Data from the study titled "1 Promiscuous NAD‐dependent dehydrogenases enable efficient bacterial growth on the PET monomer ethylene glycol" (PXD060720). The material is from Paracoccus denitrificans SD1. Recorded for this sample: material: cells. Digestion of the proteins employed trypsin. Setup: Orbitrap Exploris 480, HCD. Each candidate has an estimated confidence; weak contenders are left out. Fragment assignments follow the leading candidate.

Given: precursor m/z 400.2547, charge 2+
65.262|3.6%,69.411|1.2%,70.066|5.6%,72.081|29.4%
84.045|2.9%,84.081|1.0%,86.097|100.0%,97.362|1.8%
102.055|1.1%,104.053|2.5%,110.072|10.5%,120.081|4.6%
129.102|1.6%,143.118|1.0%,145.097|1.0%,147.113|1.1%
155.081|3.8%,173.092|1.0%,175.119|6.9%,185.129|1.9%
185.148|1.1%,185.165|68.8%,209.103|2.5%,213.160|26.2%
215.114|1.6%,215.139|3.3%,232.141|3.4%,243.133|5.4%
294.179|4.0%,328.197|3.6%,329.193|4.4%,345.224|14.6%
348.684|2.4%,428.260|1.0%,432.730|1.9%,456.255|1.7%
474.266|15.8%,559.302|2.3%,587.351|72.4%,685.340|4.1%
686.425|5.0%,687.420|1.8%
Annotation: {"175.119": "y1", "232.141": "y2", "345.224": "y3", "474.266": "y4", "587.351": "y5", "294.179": "y5^2", "686.425": "y6", "213.160": "b2", "215.114": "y2-17", "328.197": "y3-17", "456.255": "y4-18", "185.165": "a2", "215.139": "int(LE-28)", "243.133": "int(LE)", "72.081": "immonium V", "84.045": "immonium E-18", "86.097": "immonium L/I", "102.055": "immonium E"}
ID: LVLELGR (0.99)
Molecular formula: C36H66N10O10
Monoisotopic mass: 798.4963 Da
Intensity explained: 85%
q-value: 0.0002
From protein: Orn/DAP/Arg decarboxylase 2 (Pden_1290, A1B1K1)
Residues: 271-277
Neutral mass: 798.495 Da